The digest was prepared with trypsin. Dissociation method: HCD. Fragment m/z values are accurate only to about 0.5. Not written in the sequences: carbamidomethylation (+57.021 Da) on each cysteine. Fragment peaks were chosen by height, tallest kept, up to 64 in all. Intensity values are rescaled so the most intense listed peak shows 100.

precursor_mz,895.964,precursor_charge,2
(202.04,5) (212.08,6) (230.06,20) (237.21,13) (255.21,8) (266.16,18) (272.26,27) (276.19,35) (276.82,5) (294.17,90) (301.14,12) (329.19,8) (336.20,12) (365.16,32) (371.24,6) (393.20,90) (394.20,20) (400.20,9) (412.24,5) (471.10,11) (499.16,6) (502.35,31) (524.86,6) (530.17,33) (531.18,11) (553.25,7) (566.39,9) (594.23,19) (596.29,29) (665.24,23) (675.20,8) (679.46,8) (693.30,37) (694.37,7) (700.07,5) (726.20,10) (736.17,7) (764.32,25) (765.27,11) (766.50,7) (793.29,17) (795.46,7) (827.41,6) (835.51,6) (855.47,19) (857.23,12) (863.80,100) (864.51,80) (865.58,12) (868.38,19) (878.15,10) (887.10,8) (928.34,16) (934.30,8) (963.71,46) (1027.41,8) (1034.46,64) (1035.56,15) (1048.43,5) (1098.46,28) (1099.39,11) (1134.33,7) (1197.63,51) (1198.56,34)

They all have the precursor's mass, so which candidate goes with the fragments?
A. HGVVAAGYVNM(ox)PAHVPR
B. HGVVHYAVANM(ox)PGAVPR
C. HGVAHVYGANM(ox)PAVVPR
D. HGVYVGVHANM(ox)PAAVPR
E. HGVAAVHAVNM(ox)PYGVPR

B. Series b and y, matched ions: 6 for A, 20 for B, 9 for C, 6 for D and 8 for E.

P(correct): 0.99
Assigned peaks: 266.16 a3; 272.26 y2; 276.19 b3-H2O; 294.17 b3; 365.16 a4; 371.24 y3; 393.20 b4; 394.20 b4 M+1; 499.16 y5; 524.86 b10++; 530.17 b5; 531.18 b5 M+1; 596.29 y6; 665.24 a6; 675.20 b6-H2O; 693.30 b6; 694.37 b6 M+1; 700.07 y13++; 736.17 a7; 764.32 b7; 765.27 b7 M+1; 827.41 y16++; 835.51 a8; 857.23 y8; 887.10 prec-H2O++; 928.34 y9; 934.30 b9; 1027.41 y10; 1048.43 b10; 1098.46 y11; 1099.39 y11 M+1